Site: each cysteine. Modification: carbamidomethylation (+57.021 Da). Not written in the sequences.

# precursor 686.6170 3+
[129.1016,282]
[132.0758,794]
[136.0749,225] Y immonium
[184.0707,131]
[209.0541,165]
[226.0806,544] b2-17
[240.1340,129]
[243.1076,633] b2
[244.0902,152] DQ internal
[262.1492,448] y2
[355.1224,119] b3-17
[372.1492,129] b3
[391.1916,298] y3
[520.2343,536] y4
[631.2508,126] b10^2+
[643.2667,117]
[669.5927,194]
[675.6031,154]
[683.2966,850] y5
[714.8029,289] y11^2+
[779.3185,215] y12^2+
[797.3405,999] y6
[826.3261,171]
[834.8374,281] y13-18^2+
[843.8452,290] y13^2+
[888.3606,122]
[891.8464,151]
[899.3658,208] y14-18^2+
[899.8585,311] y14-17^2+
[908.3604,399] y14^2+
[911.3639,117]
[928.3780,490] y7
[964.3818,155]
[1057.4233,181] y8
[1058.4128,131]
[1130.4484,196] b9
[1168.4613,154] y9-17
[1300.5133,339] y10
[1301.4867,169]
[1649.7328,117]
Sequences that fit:
#1 NQEEEKDQEMNYEESR [very high]
Molecular formula: C81H124N24O37S
Theoretical neutral mass: 2056.8280 Da
Backbone bonds with an ion: 12 of 15
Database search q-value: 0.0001
Protein's organism: Caenorhabditis elegans
Neutral mass: 2056.829 Da

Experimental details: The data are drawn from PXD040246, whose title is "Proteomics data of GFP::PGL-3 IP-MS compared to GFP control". The sample material stems from Caenorhabditis elegans. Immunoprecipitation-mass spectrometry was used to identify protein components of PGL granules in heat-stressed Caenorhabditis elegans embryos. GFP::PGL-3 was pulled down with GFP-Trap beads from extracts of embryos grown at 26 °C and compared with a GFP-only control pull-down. Sample details: material: embryos; treatment: heat stress (26 °C); extract: GFP-Trap immunoprecipitation. Proteins were subjected to digestion with trypsin. Setup: Orbitrap Exploris 480, HCD.